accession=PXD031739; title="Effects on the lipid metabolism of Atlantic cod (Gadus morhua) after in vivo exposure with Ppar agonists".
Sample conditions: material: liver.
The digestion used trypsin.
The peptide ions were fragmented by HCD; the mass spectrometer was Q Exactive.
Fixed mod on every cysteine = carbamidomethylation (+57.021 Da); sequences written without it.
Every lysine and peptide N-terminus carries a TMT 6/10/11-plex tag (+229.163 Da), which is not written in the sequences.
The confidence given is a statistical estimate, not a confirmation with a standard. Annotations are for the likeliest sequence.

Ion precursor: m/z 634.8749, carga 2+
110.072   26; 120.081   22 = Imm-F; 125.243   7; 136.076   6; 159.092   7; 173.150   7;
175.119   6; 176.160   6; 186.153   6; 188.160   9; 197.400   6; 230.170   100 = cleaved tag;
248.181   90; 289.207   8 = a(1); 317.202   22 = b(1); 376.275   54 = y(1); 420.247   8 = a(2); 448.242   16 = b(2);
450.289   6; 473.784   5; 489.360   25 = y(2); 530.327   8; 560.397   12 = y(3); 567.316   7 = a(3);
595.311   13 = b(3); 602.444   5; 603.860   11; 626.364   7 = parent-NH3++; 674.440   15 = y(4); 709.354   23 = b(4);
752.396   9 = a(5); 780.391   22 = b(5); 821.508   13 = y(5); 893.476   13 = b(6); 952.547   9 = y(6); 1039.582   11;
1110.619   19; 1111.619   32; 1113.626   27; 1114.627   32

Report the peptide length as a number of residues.
7 residues in total.

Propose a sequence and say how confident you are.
{"SMFNALK": "very high"}

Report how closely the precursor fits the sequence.
m/z (calc) = 634.8755; error = -0.9 ppm.

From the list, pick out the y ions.
y1, y2, y3, y4, y5 and y6.

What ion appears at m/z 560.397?
m/z 560.397 is identified as y(3), representing the last 3 residues (ALK), charge 1+.